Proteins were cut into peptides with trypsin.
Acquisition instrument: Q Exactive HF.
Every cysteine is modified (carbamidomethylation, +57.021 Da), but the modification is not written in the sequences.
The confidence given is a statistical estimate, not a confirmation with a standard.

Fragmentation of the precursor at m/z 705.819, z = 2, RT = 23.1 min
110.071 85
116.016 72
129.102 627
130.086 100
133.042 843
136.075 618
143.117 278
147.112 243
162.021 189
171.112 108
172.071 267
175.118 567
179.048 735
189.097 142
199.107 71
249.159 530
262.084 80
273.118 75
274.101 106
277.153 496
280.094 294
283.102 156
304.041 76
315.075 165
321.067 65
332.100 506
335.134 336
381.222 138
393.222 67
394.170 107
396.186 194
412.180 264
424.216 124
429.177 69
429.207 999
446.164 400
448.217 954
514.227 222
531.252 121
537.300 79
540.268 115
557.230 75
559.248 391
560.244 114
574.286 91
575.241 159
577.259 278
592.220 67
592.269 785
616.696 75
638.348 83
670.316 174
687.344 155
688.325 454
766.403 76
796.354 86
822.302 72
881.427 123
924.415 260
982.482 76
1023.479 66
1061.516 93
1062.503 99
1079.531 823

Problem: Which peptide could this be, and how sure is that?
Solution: NGCPTDQTLNYK
Confidence: very high, 99%
Also possible: none

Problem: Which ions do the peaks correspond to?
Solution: imm. C(cam) at 133.042; y9 at 1079.531; y1-H2O at 129.102; imm. Y at 136.075; b3 at 332.100; b2 at 172.071; y1 at 147.112; b3-NH3 at 315.075; y3 at 424.216; y7 at 881.427; y9++ at 540.268; y1-NH3 at 130.086; y9-NH3 at 1062.503; y9-H2O at 1061.516; y5 at 638.348; y4 at 537.300; y6 at 766.403; y8 at 982.482